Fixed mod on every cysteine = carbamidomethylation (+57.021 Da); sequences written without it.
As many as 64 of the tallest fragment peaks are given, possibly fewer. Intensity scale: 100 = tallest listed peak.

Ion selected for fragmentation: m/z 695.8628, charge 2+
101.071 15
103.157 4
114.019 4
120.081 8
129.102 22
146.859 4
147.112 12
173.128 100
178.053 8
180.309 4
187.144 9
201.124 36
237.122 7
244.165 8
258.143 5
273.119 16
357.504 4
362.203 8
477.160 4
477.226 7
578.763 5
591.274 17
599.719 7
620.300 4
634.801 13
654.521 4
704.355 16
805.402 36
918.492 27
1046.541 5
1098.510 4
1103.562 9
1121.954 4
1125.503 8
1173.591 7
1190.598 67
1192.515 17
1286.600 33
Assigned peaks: 147.112: y1, 362.203: y3, 477.226: y4, 591.274: y5, 704.355: y6, 805.402: y7, 918.492: y8, 1046.541: y9, 1103.562: y10, 1190.598: y11, 201.124: b2, 129.102: y1-H2O, 258.143: y2-NH3, 1173.591: y11-NH3, 173.128: a2, 273.119: internal-SGQ, 101.071: imm(Q)
Peptide candidates:
#1 TVSGQLTINDSQK (prob. 0.99)
Mods: none | Chemical formula: C57H99N17O23 | Precursor error: +0.8 ppm | Share of listed intensity explained: 71% | Protein: Aminopeptidase N (SAMN05444388_11055, A0A1M5SNZ2) | Position in protein: 24-36 | Neutral mass: 1389.711 Da | Order taken from the database: T1-V2, S11-Q12

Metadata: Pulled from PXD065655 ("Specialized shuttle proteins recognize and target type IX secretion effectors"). The sample analysed here came from Flavobacterium johnsoniae. Sample conditions: strain: CJ1827 (streptomycin-resistant derivative of ATCC 17061); material: cell lysate; medium: Casitone Yeast Extract (CYE); extract: anti-GFP co-immunoprecipitation after DSSO cross-linking. Proteolysis: trypsin. The peptides were measured on Q Exactive Plus. Multiply charged fragments may be listed at their singly charged m/z, since the data were charge-deconvoluted.